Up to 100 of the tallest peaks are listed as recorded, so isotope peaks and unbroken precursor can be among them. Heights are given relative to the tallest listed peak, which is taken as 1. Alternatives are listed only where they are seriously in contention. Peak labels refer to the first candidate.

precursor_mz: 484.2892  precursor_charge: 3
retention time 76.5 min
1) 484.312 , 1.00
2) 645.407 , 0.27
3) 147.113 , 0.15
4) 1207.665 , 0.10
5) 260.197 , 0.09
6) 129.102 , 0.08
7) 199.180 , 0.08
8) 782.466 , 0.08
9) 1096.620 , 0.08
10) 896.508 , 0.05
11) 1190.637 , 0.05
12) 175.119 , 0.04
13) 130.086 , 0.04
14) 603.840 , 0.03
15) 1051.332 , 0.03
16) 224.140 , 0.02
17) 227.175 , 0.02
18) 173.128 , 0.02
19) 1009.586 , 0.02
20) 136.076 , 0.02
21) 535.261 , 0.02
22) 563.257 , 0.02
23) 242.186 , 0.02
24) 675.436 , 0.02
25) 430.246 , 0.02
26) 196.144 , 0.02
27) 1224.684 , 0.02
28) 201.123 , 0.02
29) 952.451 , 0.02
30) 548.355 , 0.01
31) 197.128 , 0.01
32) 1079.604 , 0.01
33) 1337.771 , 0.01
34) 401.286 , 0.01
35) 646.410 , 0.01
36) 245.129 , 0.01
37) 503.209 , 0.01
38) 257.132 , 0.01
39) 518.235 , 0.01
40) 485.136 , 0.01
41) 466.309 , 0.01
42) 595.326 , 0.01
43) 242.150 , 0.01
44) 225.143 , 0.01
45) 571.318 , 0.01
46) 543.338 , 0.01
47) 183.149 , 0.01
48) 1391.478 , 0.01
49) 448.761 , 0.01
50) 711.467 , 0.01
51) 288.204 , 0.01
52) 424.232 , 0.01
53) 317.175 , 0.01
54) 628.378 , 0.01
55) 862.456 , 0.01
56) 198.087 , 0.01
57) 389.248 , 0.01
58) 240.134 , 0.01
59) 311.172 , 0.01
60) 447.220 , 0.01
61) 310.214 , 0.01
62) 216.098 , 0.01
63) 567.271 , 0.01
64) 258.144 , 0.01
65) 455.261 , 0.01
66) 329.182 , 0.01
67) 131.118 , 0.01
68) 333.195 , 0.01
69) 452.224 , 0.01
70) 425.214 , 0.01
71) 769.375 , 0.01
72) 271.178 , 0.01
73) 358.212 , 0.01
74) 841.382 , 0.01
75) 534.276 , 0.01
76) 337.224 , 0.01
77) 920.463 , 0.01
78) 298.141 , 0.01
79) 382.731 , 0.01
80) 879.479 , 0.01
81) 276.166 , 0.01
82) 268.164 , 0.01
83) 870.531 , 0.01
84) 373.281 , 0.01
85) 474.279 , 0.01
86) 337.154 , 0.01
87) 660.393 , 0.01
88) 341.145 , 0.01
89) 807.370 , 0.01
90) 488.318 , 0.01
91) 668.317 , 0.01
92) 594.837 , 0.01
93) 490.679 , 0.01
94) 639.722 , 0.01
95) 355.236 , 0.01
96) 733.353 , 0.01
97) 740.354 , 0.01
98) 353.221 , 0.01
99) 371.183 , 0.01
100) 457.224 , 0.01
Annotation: 175.119 (y1 +R); 288.204 (y2 +I); 401.286 (y3 +I); 548.355 (y4 +F); 645.407 (y5 +P); 782.466 (y6 +H); 896.508 (y7 +N); 448.761 (y7 2+); 1009.586 (y8 +L); 1096.620 (y9 +S); 1224.684 (y10 +Q); 1337.771 (y11 +L); 227.175 (b2 +LL); 355.236 (b3 +Q); 271.178 (y2-NH3); 628.378 (y5-NH3); 879.479 (y7-NH3); 1079.604 (y9-NH3); 1207.665 (y10-NH3); 603.840 (y10-H2O 2+); 337.224 (b3-H2O); 199.180 (a2); 173.128 (internal-SL-CO); 198.087 (internal-QS-H2O); 201.123 (internal-SL); 216.098 (internal-QS); 242.150 (internal-LQ); 245.129 (internal-PF); 311.172 (internal-LQS-H2O); 329.182 (internal-LQS); 358.212 (internal-PFI); 452.224 (internal-SLNH); 646.410 (y5 iso1)
Potential peptides:
1. LLQSLNHPFIIR, 99%
Elemental formula: C68H111N19O16 | Calculated mass: 1449.8456 Da | Precursor mass error: +0.1 ppm | Intensity explained: 34% | Bonds covered: 11 of 11 | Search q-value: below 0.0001 | Measured neutral mass: 1449.846 Da | Stretches of unproven order: none

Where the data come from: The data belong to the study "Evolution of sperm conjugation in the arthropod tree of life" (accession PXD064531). The sample: organism: Cuerna striata; material: spermatostyles (pooled from several males); extract: SDS-PAGE gel slice, in-gel tryptic digest; fraction: gel slice 3. The digesting enzyme was trypsin. Instrument for these spectra: Orbitrap Fusion Lumos.